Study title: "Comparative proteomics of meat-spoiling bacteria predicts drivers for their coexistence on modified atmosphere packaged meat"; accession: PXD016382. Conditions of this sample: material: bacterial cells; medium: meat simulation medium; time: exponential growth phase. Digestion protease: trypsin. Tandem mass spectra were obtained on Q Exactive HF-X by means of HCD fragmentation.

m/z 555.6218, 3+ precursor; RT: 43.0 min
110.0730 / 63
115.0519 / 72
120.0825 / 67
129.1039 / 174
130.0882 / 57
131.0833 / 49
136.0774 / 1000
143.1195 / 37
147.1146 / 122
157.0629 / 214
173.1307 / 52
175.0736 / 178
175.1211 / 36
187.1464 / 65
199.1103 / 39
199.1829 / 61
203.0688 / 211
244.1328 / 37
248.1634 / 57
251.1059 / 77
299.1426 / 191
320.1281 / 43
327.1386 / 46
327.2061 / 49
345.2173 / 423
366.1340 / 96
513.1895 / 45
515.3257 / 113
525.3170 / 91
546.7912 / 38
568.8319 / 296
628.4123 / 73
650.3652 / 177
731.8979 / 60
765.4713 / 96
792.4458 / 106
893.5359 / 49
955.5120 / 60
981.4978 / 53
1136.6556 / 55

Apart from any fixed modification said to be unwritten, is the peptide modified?
No, nothing to report.

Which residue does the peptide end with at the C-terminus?
K = lysine.

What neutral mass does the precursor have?
Using (m/z − 1.00728) × 3, the mass is 1663.844 Da.

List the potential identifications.
1. SDYYSGVQHIGIPTK	99%

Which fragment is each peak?
immonium H 110.0730; y1-H2O 129.1039; y1-NH3 130.0882; immonium Y 136.0774; y1 147.1146; a2 175.0736; int. PT 199.1103; b2 203.0688; int. SGV 244.1328; y2 248.1634; int. YS 251.1059; int. YY-CO 299.1426; int. YY 327.1386; y3-H2O 327.2061; y3 345.2173; b3 366.1340; y5 515.3257; y10^2 525.3170; y11^2 568.8319; y6 628.4123; y12^2 650.3652; y13^2 731.8979; y7 765.4713; y8 893.5359; y11 1136.6556